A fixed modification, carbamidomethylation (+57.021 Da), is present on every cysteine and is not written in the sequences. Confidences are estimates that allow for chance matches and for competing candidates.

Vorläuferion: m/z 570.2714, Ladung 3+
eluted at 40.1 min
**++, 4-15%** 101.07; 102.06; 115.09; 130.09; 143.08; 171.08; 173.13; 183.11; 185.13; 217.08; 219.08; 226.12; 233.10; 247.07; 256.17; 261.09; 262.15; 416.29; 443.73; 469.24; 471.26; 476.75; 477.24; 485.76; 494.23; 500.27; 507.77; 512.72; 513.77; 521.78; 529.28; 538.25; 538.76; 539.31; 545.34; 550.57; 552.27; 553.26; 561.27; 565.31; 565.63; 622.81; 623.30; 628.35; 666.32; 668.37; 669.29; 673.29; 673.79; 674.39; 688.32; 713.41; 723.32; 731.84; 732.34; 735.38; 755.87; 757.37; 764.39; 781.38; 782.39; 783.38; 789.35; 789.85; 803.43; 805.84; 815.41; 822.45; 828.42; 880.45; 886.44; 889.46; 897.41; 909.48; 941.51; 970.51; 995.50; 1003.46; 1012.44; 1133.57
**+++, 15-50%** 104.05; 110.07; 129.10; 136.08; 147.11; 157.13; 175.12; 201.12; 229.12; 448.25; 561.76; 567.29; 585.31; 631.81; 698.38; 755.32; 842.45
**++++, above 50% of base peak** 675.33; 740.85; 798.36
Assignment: IDMSEYQEKHSVSR
Probability correct: 99%
Next best: n/a
Modifications: none | Error: +2.2 ppm | Intensity explained: 53% | Cleavages seen: 12 of 13 | Stretches of unproven order: S11-V12
Peaks accounted for:
m/z 175.12: y1
m/z 262.15: y2
m/z 448.25: y4
m/z 585.31: y5
m/z 713.41: y6
m/z 842.45: y7
m/z 970.51: y8
m/z 485.76: y8(2+)
m/z 1133.57: y9
m/z 567.29: y9(2+)
m/z 631.81: y10(2+)
m/z 675.33: y11(2+)
m/z 740.85: y12(2+)
m/z 494.23: y12(3+)
m/z 798.36: y13(2+)
m/z 229.12: b2
m/z 476.75: y8-18(2+)
m/z 477.24: y8-17(2+)
m/z 622.81: y10-18(2+)
m/z 623.30: y10-17(2+)
m/z 666.32: y11-18(2+)
m/z 731.84: y12-18(2+)
m/z 732.34: y12-17(2+)
m/z 789.35: y13-18(2+)
m/z 789.85: y13-17(2+)
m/z 201.12: a2
m/z 217.08: internal SE
m/z 219.08: internal MS
m/z 247.07: internal DM
m/z 101.07: Q immonium
m/z 102.06: E immonium
m/z 104.05: M immonium
m/z 110.07: H immonium
m/z 136.08: Y immonium

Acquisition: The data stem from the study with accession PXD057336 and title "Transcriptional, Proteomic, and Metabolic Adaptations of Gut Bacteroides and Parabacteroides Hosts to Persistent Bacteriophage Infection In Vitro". The proteins were cleaved with trypsin. Fragmentation was carried out by HCD, with Orbitrap Exploris 480 as the instrument.